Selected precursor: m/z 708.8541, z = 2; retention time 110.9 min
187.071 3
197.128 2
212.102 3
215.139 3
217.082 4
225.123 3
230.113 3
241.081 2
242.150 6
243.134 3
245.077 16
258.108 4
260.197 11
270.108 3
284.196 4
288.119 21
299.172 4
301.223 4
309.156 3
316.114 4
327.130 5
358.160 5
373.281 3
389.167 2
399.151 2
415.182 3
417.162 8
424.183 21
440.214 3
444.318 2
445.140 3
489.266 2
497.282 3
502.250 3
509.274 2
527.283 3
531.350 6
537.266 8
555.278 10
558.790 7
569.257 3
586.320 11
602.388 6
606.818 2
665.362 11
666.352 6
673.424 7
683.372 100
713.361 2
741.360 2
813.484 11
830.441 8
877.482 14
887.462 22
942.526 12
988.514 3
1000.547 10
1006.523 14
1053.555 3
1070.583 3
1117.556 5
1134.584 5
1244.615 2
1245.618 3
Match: TADELGFPPNDLK (almost certain)
Modified residues: none | Formula: C63H97N15O22 | Calculated mass: 1415.6933 Da | Error: +0.3 ppm | Intensity explained: 66% | Backbone bonds with an ion: 9 of 12 | Taxon: Chlorobaculum tepidum
Labelled peaks:
  187.07 internal-AD
  212.10 internal-PN
  215.14 internal-EL-CO
  217.08 internal-DE-CO
  225.12 internal-EL-H2O
  243.13 internal-EL
  245.08 internal-DE
  260.20 y(2)
  270.11 b(3)-H2O
  288.12 b(3)
  309.16 internal-PPN
  316.11 internal-ADE
  327.13 internal-PND
  358.16 internal-DEL
  389.17 a(4)
  399.15 b(4)-H2O
  415.18 internal-DELG
  417.16 b(4)
  424.18 internal-PPND
  440.21 internal-PNDL
  489.27 y(4)
  537.27 internal-PPNDL
  569.26 b(6)-H2O
  586.32 y(5)
  665.36 y(6)-H2O
  666.35 y(6)-NH3
  683.37 y(6)
  830.44 y(7)
  887.46 y(8)
  1000.55 y(9)
  1244.62 y(11)
  1245.62 y(11) iso1
Likely co-fragmented peptide: LGLQEGM(+15.99)AASAIIK [z=2] - b(3) 284.20, y(3) 373.28, y(4) 444.32, y(5) 531.35, y(6) 602.39, y(7) 673.42, y(9) 877.48, y(10) 1006.52, y(11) 1134.58

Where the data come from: Sample: Chlorobaculum tepidum TLS. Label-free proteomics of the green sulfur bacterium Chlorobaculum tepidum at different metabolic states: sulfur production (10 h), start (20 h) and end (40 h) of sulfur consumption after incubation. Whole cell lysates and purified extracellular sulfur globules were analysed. The sample: material: whole cell lysate; time: 40 hours post incubation. For digestion, trypsin was used. Fragmentation by HCD.